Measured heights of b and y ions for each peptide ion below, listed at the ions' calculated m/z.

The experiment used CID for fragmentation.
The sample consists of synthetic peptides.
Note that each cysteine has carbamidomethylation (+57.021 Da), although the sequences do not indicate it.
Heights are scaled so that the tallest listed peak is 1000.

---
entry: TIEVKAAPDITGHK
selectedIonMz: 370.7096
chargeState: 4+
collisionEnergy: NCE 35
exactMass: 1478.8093
productMz: [114.40, 142.59, 147.11, 148.09, 171.10, 215.14, 221.62, 224.12, 256.47, 278.17, 280.15, 284.17, 286.18, 303.83, 321.69, 341.19, 344.18, 346.53, 357.21, 379.55, 384.21, 405.74, 419.72, 422.57, 442.24, 443.25, 445.24, 455.24, 460.26, 463.25, 519.29, 519.80, 555.32, 568.82, 570.32, 571.34, 633.35, 642.38, 667.36, 670.35, 713.42, 767.40, 810.47, 838.44, 909.48, 925.50]
RelativeIntensity: [1, 17, 22, 2, 15, 195, 76, 4, 10, 511, 3, 19, 17, 6, 18, 151, 50, 26, 32, 344, 153, 11, 25, 1000, 303, 110, 281, 122, 907, 236, 62, 62, 28, 107, 17, 8, 25, 11, 2, 13, 55, 10, 1, 1, 1, 9]
label: ["y3+++", "y2++", "y1", "y4+++", "y3++", "b2", "y4++", "y6+++", "y7+++", "y5++", "y8+++", "y2", "b5++", "y9+++", "b6++", "y3", "b3", "y10+++", "b7++", "y11+++", "y7++", "b8++", "y8++", "y12+++", "y4", "b4", "b13+++", "y9++", "y13+++", "b9++", "y10++", "b10++", "y5", "y11++", "b11++", "b5", "y12++", "b6", "b13++", "y6", "b7", "y7", "b8", "y8", "y9", "b9"]

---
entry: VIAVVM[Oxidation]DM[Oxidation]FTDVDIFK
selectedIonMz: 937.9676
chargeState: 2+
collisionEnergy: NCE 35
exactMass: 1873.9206
productMz: [284.20, 294.18, 383.27, 407.27, 482.33, 522.29, 566.27, 621.36, 629.37, 697.30, 736.39, 744.40, 746.84, 796.37, 831.89, 837.44, 888.43, 891.43, 984.50, 1038.50, 1131.54, 1139.55, 1246.57, 1254.57, 1353.64, 1393.60, 1468.67, 1492.67, 1581.75, 1591.74, 1662.78, 1728.82]
RelativeIntensity: [83, 222, 273, 125, 130, 643, 18, 186, 152, 115, 376, 132, 469, 563, 1000, 329, 42, 168, 262, 135, 210, 170, 461, 167, 375, 728, 155, 578, 291, 86, 55, 64]
label: ["b3", "y2", "b4", "y3", "b5", "y4", "y9++", "y5", "b6", "y11++", "y6", "b7", "y12++", "y13++", "y14++", "y7", "y15++", "b8", "y8", "b9", "y9", "b10", "y10", "b11", "b12", "y11", "b13", "y12", "b14", "y13", "y14", "b15"]

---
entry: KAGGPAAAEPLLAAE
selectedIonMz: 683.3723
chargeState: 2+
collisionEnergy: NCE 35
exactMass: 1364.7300
productMz: [200.14, 219.10, 257.16, 277.16, 290.13, 314.18, 377.20, 403.22, 411.24, 482.27, 482.27, 516.30, 538.81, 553.31, 574.33, 609.85, 613.36, 624.35, 742.40, 753.39, 813.44, 850.44, 884.47, 955.51, 963.53, 1052.56, 1076.61, 1109.58, 1147.65, 1166.61, 1218.68, 1237.64]
RelativeIntensity: [6, 45, 2, 2, 54, 8, 2, 31, 7, 46, 46, 6, 102, 106, 613, 1000, 159, 120, 44, 182, 27, 5, 11, 1, 93, 5, 266, 3, 177, 4, 11, 2]
label: ["b2", "y2", "b3", "b7++", "y3", "b4", "b9++", "y4", "b5", "b11++", "b6", "y5", "b12++", "b7", "b13++", "b14++", "y6", "b8", "y7", "b9", "y8", "b10", "y9", "y10", "b11", "y11", "b12", "y12", "b13", "y13", "b14", "y14"]

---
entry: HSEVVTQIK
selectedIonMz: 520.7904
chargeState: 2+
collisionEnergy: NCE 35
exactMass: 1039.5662
productMz: [147.11, 225.10, 260.20, 276.64, 327.17, 354.14, 388.26, 391.20, 408.74, 453.21, 489.30, 552.28, 588.37, 653.33, 687.44, 781.38, 816.48, 894.47, 903.51]
RelativeIntensity: [13, 331, 100, 11, 36, 110, 38, 4, 13, 166, 236, 187, 254, 68, 314, 289, 909, 330, 1000]
label: ["y1", "b2", "y2", "b5++", "b6++", "b3", "y3", "b7++", "y7++", "b4", "y4", "b5", "y5", "b6", "y6", "b7", "y7", "b8", "y8"]

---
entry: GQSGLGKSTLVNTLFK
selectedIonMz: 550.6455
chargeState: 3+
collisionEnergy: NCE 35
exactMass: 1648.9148
productMz: [186.09, 204.14, 273.12, 294.18, 311.68, 314.67, 330.14, 358.19, 361.22, 407.27, 408.71, 417.76, 443.22, 465.26, 468.28, 508.31, 511.80, 514.79, 571.81, 575.85, 604.36, 622.34, 622.36, 628.34, 660.90, 678.88, 689.41, 715.37, 721.42, 732.92, 752.41, 796.95, 816.42, 834.51, 929.51, 935.56, 1022.59, 1028.57, 1150.68, 1207.70]
RelativeIntensity: [74, 1, 26, 39, 6, 4, 4, 3, 53, 12, 29, 75, 72, 166, 18, 34, 12, 124, 19, 12, 93, 178, 178, 18, 46, 81, 429, 27, 306, 1000, 72, 3, 32, 77, 26, 8, 3, 3, 1, 1]
label: ["b2", "y3++", "b3", "y2", "y5++", "b7++", "b4", "b8++", "y6++", "y3", "b9++", "y7++", "b5", "b10++", "y8++", "y4", "y9++", "b11++", "b12++", "y10++", "y11++", "b13++", "y5", "b7", "y12++", "b14++", "y13++", "b8", "y6", "y14++", "b15++", "y15++", "b9", "y7", "b10", "y8", "y9", "b11", "y10", "y11"]

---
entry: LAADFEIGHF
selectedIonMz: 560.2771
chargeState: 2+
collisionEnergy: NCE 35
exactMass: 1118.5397
productMz: [166.09, 185.13, 256.17, 301.65, 303.15, 360.17, 371.19, 375.18, 468.22, 473.25, 477.74, 503.74, 518.26, 602.29, 647.30, 749.36, 760.39, 817.41, 864.39, 935.43, 954.47, 1006.46]
RelativeIntensity: [52, 274, 87, 1, 63, 297, 180, 29, 140, 294, 304, 143, 183, 318, 170, 358, 182, 39, 302, 1000, 103, 116]
label: ["y1", "b2", "b3", "y5++", "y2", "y3", "b4", "y6++", "y8++", "y4", "b9++", "y9++", "b5", "y5", "b6", "y6", "b7", "b8", "y7", "y8", "b9", "y9"]

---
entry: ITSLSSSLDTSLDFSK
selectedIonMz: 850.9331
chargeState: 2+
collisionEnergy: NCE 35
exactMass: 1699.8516
productMz: [302.17, 381.21, 415.26, 496.24, 502.29, 513.26, 556.78, 589.32, 600.29, 609.32, 643.81, 676.35, 696.36, 700.35, 743.87, 789.44, 794.39, 797.40, 904.46, 912.43, 1005.51, 1025.52, 1092.54, 1112.55, 1199.58, 1205.63, 1286.61, 1320.65, 1399.70, 1467.72, 1486.73, 1554.75, 1587.77]
RelativeIntensity: [22, 216, 67, 301, 68, 3, 13, 53, 10, 158, 49, 62, 421, 89, 364, 180, 117, 482, 203, 1000, 192, 585, 60, 755, 805, 79, 939, 214, 134, 120, 230, 56, 7]
label: ["b3", "y3", "b4", "y4", "b5", "y9++", "y10++", "b6", "y11++", "y5", "y12++", "b7", "y6", "y13++", "y14++", "b8", "y15++", "y7", "b9", "y8", "b10", "y9", "b11", "y10", "y11", "b12", "y12", "b13", "y13", "b14", "y14", "b15", "y15"]

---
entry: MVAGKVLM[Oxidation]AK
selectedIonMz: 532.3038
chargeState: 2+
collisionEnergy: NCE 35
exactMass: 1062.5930
productMz: [218.15, 231.12, 244.14, 289.17, 302.15, 350.21, 353.22, 359.17, 365.19, 381.73, 417.25, 459.25, 466.78, 478.27, 487.27, 577.34, 586.34, 699.42, 705.43, 762.45, 833.49, 846.46, 917.49, 932.56]
RelativeIntensity: [22, 161, 2, 10, 70, 3, 15, 28, 65, 36, 1000, 9, 197, 131, 58, 248, 69, 68, 69, 227, 646, 36, 45, 45]
label: ["y2", "b2", "b5++", "y5++", "b3", "b7++", "y6++", "b4", "y3", "y7++", "y8++", "b9++", "y9++", "y4", "b5", "y5", "b6", "b7", "y6", "y7", "y8", "b8", "b9", "y9"]

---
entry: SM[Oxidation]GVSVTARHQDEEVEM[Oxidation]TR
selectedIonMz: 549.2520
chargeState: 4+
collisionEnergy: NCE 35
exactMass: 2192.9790
productMz: [175.12, 212.10, 235.07, 276.17, 292.10, 326.16, 348.17, 390.86, 391.16, 423.20, 429.20, 453.23, 455.20, 472.22, 478.20, 482.55, 506.23, 512.72, 521.76, 539.91, 552.24, 576.75, 577.27, 585.79, 591.27, 601.95, 634.97, 640.28, 643.30, 645.27, 651.31, 653.98, 678.31, 702.99, 707.82, 723.33, 749.35, 758.84, 772.34, 780.36, 809.37, 821.88, 858.90, 902.42, 905.45, 909.40, 951.95, 959.92, 980.46, 1010.44, 1024.43, 1042.51, 1053.98, 1152.48, 1289.54]
RelativeIntensity: [14, 7, 131, 64, 24, 85, 2, 44, 44, 118, 134, 14, 35, 138, 23, 11, 46, 18, 102, 36, 15, 62, 62, 23, 118, 197, 127, 30, 54, 37, 183, 1000, 32, 100, 51, 37, 18, 66, 327, 77, 108, 71, 28, 74, 6, 58, 7, 2, 1, 1, 17, 1, 1, 1, 1]
label: ["y1", "y3++", "b2", "y2", "b3", "y5++", "b10+++", "b11+++", "b4", "y3", "b12+++", "b9++", "y7++", "b13+++", "b5", "y11+++", "y12+++", "y8++", "b10++", "y13+++", "y4", "y9++", "b6", "b11++", "b16+++", "y15+++", "y16+++", "b17+++", "b12++", "y10++", "y5", "y17+++", "b7", "y18+++", "b13++", "y11++", "b8", "y12++", "b14++", "y6", "y13++", "b15++", "y14++", "y15++", "b9", "y7", "y16++", "b17++", "y17++", "b18++", "y8", "b10", "y18++", "y9", "y10"]